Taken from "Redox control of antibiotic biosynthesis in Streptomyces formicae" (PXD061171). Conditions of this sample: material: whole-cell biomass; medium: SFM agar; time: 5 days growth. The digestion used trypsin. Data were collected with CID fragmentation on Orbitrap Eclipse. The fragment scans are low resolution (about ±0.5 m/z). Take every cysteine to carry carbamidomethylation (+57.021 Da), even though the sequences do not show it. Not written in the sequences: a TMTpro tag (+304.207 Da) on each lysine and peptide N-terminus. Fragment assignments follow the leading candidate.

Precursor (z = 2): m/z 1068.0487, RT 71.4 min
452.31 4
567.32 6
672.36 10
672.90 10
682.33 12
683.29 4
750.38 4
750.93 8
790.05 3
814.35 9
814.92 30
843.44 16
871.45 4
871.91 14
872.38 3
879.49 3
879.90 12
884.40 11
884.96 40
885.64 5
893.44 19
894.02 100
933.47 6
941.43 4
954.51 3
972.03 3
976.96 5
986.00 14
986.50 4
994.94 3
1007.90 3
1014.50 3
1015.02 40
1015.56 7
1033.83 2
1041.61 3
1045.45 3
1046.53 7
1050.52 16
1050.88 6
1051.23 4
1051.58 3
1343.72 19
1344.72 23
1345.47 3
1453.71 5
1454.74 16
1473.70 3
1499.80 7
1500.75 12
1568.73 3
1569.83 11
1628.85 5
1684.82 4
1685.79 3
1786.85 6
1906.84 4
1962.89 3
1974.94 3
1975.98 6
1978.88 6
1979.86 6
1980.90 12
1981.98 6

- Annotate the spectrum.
  1453.71 (y11), 1568.73 (y12 +D), 452.31 (b1 +F), 567.32 (b2 +D), 682.33 (b3 +D), 1343.72 (b6 +NKD), 1499.80 (b8 +GV), 814.92 (b9^2+ +Q), 1684.82 (b10 +G), 843.44 (b10^2+), 893.44 (b11^2+ +T), 986.00 (b13^2+ +PS), 884.96 (b11-18^2+ or b11-17^2+), 683.29 (b3 isotope), 1685.79 (b10 isotope)

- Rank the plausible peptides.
  FDDNKDGVQGTPSF, almost certain

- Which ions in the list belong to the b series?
  b1, b2, b3, b6, b8, b9, b10, b11 and b13.

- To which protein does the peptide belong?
  Putative membrane protein (KY5_2045, A0A291Q6F1), residues 227 to 240.

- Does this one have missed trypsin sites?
  1 left uncut: after K5.